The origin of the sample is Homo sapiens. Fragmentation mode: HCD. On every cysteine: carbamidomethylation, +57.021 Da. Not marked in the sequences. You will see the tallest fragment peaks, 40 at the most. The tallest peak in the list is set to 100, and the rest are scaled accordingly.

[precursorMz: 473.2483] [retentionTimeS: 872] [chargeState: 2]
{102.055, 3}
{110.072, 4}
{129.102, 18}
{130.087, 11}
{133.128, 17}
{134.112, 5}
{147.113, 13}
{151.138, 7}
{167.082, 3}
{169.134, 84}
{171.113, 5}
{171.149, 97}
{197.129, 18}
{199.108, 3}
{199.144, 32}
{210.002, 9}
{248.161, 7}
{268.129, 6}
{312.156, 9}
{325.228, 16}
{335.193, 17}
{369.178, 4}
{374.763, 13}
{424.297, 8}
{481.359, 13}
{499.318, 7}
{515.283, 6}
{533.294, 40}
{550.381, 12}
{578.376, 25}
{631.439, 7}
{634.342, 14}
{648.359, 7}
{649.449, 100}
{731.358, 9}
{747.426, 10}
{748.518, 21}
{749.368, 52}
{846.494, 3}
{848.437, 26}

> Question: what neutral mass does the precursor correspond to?
Subtract 1.00728 from the m/z and multiply the result by 2: 944.482 Da.

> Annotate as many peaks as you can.
147.11 y1 +K | 248.16 y2 +T | 335.19 y3 +S | 533.29 y5 +PT | 634.34 y6 +T | 749.37 y7 +D | 848.44 y8 +V | 197.13 b2 +PV | 312.16 b3 +D | 129.10 y1-H2O | 130.09 y1-NH3 | 515.28 y5-H2O | 731.36 y7-H2O | 169.13 a2 | 171.11 int. TP-CO | 199.11 int. TP

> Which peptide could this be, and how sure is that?
PVDTPTSTK (prob. 99%)

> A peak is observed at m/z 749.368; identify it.
The ion y7 gives the peak at m/z 749.368; it corresponds to the last 7 residues (DTPTSTK), charge 1+.